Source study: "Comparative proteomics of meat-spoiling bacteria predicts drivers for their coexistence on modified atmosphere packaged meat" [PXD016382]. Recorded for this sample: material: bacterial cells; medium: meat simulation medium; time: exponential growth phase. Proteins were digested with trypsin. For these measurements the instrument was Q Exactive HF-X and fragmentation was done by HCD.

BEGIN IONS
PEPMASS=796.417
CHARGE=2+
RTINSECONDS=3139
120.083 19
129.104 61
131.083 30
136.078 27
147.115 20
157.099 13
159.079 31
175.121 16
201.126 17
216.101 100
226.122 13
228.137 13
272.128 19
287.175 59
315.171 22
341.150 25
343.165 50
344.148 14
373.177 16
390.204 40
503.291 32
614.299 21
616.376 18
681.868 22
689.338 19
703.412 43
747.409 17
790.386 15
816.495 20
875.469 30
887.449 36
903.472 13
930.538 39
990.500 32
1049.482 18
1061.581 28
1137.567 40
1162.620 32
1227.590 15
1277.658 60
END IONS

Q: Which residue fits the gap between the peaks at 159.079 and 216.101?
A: A residue mass of 57.021, that of glycine (G), matches the observed gap of 57.022.

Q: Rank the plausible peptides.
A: SAGVDTMNLSLLNEK (confidence 99%)

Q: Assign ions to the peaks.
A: y(1)-18 = 129.104, a(2) = 131.083, y(1) = 147.115, int(GV) = 157.099, b(2) = 159.079, int(LS) = 201.126, b(3) = 216.101, int(NL) = 228.137, int(GVD) = 272.128, a(4) = 287.175, b(4) = 315.171, int(AGVD) = 343.165, y(3)-17 = 373.177, y(3) = 390.204, y(4) = 503.291, y(5) = 616.376, y(6) = 703.412, y(7) = 816.495, y(8) = 930.538, y(9) = 1061.581, y(10) = 1162.620, y(11) = 1277.658

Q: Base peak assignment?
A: At m/z 216.101 the ion is b(3), which denotes the first 3 residues (SAG), charge 1+.

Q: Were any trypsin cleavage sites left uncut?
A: Missed cleavages: none.

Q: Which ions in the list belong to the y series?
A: y1, y3, y4, y5, y6, y7, y8, y9, y10 and y11.